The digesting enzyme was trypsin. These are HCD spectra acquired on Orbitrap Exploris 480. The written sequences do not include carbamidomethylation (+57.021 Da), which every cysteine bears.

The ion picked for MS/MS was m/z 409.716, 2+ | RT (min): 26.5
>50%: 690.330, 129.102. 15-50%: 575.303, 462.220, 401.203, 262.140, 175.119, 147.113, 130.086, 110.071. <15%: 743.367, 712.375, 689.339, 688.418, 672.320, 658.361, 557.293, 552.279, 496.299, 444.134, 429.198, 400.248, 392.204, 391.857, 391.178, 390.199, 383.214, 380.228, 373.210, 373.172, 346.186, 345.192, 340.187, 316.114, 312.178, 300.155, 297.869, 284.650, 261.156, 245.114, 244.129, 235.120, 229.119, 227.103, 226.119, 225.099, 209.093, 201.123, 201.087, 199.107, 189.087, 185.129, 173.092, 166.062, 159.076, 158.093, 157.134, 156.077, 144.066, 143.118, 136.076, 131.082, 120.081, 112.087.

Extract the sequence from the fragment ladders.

Taking the precursor at m/z 409.716 with its charge of 2+, we get a neutral mass of 817.417 Da.

We read the y series from the C-terminus, starting from water plus a proton (19.018):
y1 147.113: +128.095 = K
y2 262.140: +115.027 = D
y3 391.178: +129.038 = E
y4 462.220: +71.042 = A
y5 575.303: +113.083 = L/I
y6 690.330: +115.027 = D
Intact peptide (MH+) less the final y ion: 128.09 = K

b ions, from the N-terminus, starting at a proton (1.007):
b2 244.129: +243.122 = tentatively D + K, or R + S, order unknown
b(n) 557.293: +313.164 = an unread stretch
b(n) 672.320: +115.027 = D
Delta mass, final b ion to full peptide (MH+ minus water): 128.09 = K

The matched peptide is KDLAEDK, calculated mass 817.418 Da. The masses do not tell L from I, so that choice is not read from the ladders.

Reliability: near certain
Annotated peaks: 129.102: y1-H2O | 690.330: y6 | 262.140: y2 | 147.113: y1 | 130.086: y1-NH3 | 575.303: y5 | 462.220: y4 | 401.203: prec-NH3++ | 373.172: y3-H2O | 226.119: b2-H2O | 227.103: b2-NH3 | 229.119: int(DL) | 244.129: b2 | 300.155: int(DLA) | 391.178: y3 | 201.123: int(DL-CO) | 672.320: b6 | 201.087: int(AE) | 316.114: int(AED) | 340.187: b3-NH3 | 185.129: int(LA) | 557.293: b5 | 157.134: int(LA-CO) | 429.198: int(DLAE) | 245.114: y2-NH3 | 173.092: int(AE-CO)